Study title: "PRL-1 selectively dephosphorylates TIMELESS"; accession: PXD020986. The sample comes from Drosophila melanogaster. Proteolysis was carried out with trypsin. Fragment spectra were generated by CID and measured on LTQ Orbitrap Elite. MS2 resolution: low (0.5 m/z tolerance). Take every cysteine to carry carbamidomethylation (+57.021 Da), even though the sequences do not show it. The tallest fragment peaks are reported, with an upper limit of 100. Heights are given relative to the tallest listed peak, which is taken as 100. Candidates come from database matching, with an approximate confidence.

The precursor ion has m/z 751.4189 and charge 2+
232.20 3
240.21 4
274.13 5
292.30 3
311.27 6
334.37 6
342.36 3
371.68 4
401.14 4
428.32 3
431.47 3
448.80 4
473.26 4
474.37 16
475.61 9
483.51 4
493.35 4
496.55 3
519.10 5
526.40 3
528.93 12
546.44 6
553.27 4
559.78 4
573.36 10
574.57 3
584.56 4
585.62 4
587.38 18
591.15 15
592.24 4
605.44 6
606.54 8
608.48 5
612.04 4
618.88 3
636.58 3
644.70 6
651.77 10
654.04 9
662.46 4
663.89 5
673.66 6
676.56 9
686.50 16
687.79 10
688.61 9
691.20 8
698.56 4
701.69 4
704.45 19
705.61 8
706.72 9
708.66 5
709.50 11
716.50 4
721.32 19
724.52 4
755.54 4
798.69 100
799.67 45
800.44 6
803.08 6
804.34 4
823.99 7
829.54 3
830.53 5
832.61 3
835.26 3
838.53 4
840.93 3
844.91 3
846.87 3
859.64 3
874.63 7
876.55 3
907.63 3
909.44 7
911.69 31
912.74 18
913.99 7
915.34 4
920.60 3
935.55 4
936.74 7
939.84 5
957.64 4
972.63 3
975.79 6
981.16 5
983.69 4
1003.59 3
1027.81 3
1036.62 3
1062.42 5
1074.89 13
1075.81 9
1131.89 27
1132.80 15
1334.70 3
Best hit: VSALGYLPQDLIGR [99%]
Modified residues: none; Molecular formula: C68H112N18O20; Calculated mass: 1500.8300 Da; Precursor error: -4.5 ppm; Bonds covered: 5 of 13; Protein: Period circadian protein (per, P07663); Location: 409-422; Species: Drosophila melanogaster; Termini: one end was not made by the enzyme; Residues the ladder does not order: V1-L4, P8-I12, G13-R14
Marked peaks: 232.20 [y2] | 798.69 [y7] | 911.69 [y8] | 1074.89 [y9] | 1131.89 [y10] | 428.32 [b5] | 591.15 [b6] | 704.45 [b7] | 528.93 [y9-H2O^2+] | 240.21 [b3-H2O] | 686.50 [b7-H2O] | 676.56 [a7] | 573.36 [y5 or b6-H2O] | 592.24 [b6 M+1] | 705.61 [b7 M+1] | 799.67 [y7 M+1] | 912.74 [y8 M+1] | 1075.81 [y9 M+1] | 1132.80 [y10 M+1]